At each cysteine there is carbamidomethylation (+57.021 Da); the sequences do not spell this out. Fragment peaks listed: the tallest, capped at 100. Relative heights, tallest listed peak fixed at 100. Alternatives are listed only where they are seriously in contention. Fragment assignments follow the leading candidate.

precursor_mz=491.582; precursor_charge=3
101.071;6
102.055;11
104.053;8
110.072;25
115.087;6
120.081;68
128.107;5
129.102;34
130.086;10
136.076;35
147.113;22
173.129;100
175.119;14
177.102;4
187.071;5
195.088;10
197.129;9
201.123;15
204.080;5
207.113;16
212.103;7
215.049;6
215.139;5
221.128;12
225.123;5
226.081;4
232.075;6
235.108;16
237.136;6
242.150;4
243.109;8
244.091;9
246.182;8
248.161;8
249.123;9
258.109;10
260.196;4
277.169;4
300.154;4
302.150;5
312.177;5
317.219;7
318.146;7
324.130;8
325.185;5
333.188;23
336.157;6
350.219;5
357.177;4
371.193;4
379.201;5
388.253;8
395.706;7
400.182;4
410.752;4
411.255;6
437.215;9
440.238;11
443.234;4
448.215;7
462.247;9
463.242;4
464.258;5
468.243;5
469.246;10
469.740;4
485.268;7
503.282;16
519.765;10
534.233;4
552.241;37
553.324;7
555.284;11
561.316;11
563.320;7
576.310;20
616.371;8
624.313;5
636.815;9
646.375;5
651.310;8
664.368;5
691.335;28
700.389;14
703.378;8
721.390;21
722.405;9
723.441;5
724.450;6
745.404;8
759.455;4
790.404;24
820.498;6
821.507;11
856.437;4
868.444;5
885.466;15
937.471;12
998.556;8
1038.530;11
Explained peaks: 120.081 = imm. F, 136.076 = imm. Y, 173.129 = a2, 175.119 = y1, 201.123 = b2, 318.146 = int(YAT-H2O), 333.188 = y3, 336.157 = int(YAT), 395.706 = y7 2+, 448.215 = y4, 519.765 = y9 2+, 555.284 = y10 2+, 576.310 = y5, 636.815 = y11 2+, 691.335 = y6, 790.404 = y7, 937.471 = y8, 1038.530 = y9
Interpretation: SIYATFVDKDTGR
Chance of being right: 99%
Modified residues: none; Chemical formula: C65H101N17O22; Matched intensity: 37%; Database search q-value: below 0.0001; Protein match: Uncharacterized protein (DPMN_034226, A0A9D4M8K8); Measured neutral mass: 1471.724 Da; Order taken from the database: S1-I2, T11-G12
Another precursor seems to contribute: ACNQLGQFLQHR (3+, m/z 491.24): 232.075 = b2, 312.177 = y2, 440.238 = y3, 553.324 = y4, 700.389 = y5, 885.466 = y7, 998.556 = y8

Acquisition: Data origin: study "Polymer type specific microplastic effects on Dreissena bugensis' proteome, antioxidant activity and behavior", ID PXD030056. Biological source: Dreissena rostriformis bugensis. The sample: material: digestive gland. Peptides were generated by digestion with trypsin. Acquisition was done on Q Exactive HF-X.